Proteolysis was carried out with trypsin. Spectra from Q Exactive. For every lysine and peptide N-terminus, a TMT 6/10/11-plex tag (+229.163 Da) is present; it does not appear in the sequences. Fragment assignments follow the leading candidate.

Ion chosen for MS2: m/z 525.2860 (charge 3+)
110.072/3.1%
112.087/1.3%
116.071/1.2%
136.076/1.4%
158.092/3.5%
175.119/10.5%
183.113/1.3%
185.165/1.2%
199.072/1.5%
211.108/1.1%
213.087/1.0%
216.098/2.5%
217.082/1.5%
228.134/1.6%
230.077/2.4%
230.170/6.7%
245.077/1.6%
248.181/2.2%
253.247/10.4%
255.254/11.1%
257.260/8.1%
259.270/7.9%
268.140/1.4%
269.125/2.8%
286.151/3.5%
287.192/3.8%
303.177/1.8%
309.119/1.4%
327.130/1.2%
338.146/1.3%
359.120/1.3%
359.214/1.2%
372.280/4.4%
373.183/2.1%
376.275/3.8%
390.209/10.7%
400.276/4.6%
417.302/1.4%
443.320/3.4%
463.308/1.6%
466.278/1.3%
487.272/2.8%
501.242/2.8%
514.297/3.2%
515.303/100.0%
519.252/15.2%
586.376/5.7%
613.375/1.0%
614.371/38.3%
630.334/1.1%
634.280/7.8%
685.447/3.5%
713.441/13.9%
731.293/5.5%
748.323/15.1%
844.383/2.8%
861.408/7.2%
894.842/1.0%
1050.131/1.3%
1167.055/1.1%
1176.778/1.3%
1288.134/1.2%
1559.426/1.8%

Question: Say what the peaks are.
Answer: 112.087 imm(R-NH3), 158.092 y1-NH3, 175.119 y1, 199.072 int. ES-H2O, 216.098 int. SQ, 217.082 int. ES, 228.134 int. LN, 230.077 int. ND, 230.170 intact tag, 245.077 int. DE, 286.151 y2-NH3, 287.192 b1, 303.177 y2, 359.120 int. NDE, 372.280 a2, 373.183 y3-NH3, 390.209 y3, 400.276 b2, 501.242 y4-H2O, 515.303 b3, 519.252 y4, 586.376 a4, 614.371 b4, 634.280 y5, 685.447 a5, 713.441 b5, 731.293 y6-NH3, 748.323 y6, 844.383 y7-NH3, 861.408 y7

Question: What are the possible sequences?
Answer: GIDVVLNDESQR (confidence 0.99)

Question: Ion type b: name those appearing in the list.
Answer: b1, b2, b3, b4 and b5.

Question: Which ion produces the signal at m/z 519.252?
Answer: At m/z 519.252: y4, corresponding to the last 4 residues (ESQR), charge 1+.

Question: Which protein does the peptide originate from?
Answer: Ig-like domain-containing protein (KIW84_077127, A0A9D4VYB9, Pisum sativum), residues 22 to 33.